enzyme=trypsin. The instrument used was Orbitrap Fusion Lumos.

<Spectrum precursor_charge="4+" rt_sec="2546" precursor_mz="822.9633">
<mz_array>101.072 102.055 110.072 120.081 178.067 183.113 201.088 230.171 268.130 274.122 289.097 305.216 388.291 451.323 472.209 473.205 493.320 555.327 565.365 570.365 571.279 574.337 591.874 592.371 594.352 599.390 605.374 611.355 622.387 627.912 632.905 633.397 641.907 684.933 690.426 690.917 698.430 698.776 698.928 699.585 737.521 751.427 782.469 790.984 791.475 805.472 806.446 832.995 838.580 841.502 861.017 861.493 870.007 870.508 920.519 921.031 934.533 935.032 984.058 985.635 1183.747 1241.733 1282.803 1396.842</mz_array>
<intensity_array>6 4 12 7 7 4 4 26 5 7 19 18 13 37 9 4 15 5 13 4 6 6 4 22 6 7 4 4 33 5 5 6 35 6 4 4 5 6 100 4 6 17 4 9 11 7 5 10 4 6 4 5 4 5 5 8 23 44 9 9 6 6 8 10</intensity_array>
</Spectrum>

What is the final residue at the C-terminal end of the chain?
K, that is, lysine.

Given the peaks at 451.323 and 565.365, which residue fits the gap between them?
The gap equals 114.042 and corresponds to asparagine (N), which has a residue mass of 114.043.

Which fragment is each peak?
y1 +K(tmtpro)	451.32
y2 +N	565.37
y3 +G	622.39
y4 +E	751.43
b1 +(tmtpro)-K(tmtpro)	737.52
b2 +T	838.58
b3 +F	985.64
b3(2+)	493.32
b5 +PT	1183.75
b5(2+)	592.37
b6 +V	1282.80
b6(2+)	641.91
b7 +N	1396.84
b7(2+)	698.93
b9(2+) +PS	790.98
b10(2+) +T	841.50
b11(2+) +G	870.01
b12(2+) +E	934.53
b13(2+) +V	984.06
b6-H2O(2+)	632.91
b6-NH3(2+)	633.40
b7-NH3(2+)	690.43
b9-NH3(2+)	782.47
b10-NH3(2+)	833.00
b11-NH3(2+)	861.49
internal-AE	201.09
internal-IC(cam)	274.12
internal-C(cam)Q	289.10
internal-PSTGE	472.21
internal-PSTGEV	571.28
Q immonium	101.07
E immonium	102.06
F immonium	120.08
tag ion	305.22
b11(2+)+i	870.51
b12(2+)+i	935.03

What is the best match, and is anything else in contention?
(tmtpro)-K(tmtpro)TFPTVNPSTGEVIC(cam)QVAEGNK(tmtpro), confident

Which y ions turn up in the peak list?
y1, y2, y3 and y4.

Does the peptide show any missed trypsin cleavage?
Cleavage was missed after K1, for a total of 1.

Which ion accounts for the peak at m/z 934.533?
The peak at m/z 934.533 comes from b12(2+), that is, the first 12 residues (KTFPTVNPSTGE), charge 2+.

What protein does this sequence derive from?
Aldehyde dehydrogenase, mitochondrial (Aldh2, P47738), residues 54 to 75.